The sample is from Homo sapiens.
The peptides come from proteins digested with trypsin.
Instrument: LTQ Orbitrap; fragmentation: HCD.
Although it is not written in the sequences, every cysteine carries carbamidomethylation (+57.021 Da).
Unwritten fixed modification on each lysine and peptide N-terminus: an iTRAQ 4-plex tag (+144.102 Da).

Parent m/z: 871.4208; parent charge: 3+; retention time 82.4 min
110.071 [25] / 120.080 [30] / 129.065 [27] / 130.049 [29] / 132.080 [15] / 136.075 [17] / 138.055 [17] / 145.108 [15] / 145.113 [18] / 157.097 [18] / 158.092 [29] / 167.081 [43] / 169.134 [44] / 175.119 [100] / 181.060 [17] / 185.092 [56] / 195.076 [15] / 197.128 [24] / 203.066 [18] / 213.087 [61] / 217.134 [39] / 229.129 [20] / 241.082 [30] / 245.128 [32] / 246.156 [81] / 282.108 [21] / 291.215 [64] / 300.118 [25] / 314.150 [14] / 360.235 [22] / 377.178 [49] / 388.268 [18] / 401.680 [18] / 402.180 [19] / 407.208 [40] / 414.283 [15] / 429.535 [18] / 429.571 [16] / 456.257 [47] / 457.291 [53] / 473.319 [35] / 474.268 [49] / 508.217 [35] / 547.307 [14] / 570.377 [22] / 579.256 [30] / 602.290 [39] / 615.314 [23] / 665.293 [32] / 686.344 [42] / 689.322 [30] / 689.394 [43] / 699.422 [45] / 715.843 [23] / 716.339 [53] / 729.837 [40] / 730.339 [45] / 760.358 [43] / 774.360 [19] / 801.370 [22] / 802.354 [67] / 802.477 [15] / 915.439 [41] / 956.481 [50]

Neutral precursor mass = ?
It comes to 2611.241 Da, via (m/z − 1.00728) × 3.

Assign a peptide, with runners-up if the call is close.
FN[Deamidated]EEHIPDSPFVVPVASPSGDAR - 90%

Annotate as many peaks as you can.
y1 at 175.119 | y2 at 246.156 | y6 at 602.290 | y7 at 689.322 | y8 at 760.358 | y10 at 956.481 | b2 at 407.208 | b4 at 665.293 | b5 at 802.354 | b5^2 at 401.680 | b6 at 915.439 | b11^2 at 729.837 | y1-NH3 at 158.092 | y2-NH3 at 229.129 | a5 at 774.360 | internal PDS-H2O at 282.108 | internal PDS at 300.118 | immonium H at 110.071 | immonium F at 120.080 | tag ion at 145.108 | b5^2+i at 402.180 | b11^2+i at 730.339

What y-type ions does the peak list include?
y1, y2, y6, y7, y8 and y10.